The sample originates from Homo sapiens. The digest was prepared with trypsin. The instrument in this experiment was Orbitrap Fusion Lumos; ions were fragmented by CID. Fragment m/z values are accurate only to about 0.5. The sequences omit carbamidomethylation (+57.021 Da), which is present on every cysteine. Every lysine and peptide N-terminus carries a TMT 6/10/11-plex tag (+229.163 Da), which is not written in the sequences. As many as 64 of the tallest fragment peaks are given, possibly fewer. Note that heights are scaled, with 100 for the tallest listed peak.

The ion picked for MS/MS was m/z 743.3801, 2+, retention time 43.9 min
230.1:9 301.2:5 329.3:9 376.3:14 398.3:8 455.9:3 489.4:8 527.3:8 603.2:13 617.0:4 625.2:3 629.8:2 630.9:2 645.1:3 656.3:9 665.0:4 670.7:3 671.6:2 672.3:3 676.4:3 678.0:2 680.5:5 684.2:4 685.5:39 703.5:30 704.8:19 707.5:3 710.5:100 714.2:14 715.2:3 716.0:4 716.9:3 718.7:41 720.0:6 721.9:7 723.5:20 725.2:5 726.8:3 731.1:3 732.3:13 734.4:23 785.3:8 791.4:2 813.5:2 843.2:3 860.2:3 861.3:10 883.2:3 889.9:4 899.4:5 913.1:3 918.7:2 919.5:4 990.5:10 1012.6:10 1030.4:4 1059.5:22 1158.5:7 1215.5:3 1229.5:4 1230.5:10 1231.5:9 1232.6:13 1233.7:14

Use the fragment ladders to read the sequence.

At charge 2+, a precursor m/z of 743.3801 gives a neutral mass of 1484.746 Da.

Series: y; read from: C-terminus; start: water plus a proton (19.018):
y1 376.3: +357.3 = K(+229.16)
y2 489.4: +113.1 = L/I
y3 603.2: +113.8 = N
y4 732.3: +129.1 = E
y5 861.3: +129.0 = E
y6 990.5: +129.2 = E
Gap between the last y ion and the whole peptide (MH+): 495.3 = possibly E + H, after taking off the terminal +229.16

b-ion ladder, read starting at the N-terminus, from a single proton (1.007):
b1 329.3: +328.3 = V with the terminal +229.16
b ion 625.2: +295.9 = a gap that this step does not resolve
b ion 883.2: +258.0 = perhaps E + E
MH+ less water exceeds the last b ion by 584.5, corresponding to a gap that this step does not resolve

Between the cleavages of b 329.3 and y 990.5, by the precursor mass: 167.0 = a gap that this step does not resolve

These steps get as far as V<167.0>EEENLK, leaving the gaps open. Read L as L or I.

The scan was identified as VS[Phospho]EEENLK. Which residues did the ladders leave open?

167.0 = S[Phospho] (calculated 166.998)
Its calculated mass is 1484.753 Da, and the precursor gives 1484.746.

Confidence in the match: confident, 99%
Ion assignments:
a1	301.2
b1	329.3
y1	376.3
b2-H3PO4	398.3
y2	489.4
b3-H3PO4	527.3
y3	603.2
b3	625.2
b4-H3PO4	656.3
y4	732.3
prec-H2O++	734.4
b5-H3PO4	785.3
y5	861.3
b5	883.2
b6-H3PO4	899.4
y6	990.5
b7-H3PO4	1012.6
y7-H3PO4	1059.5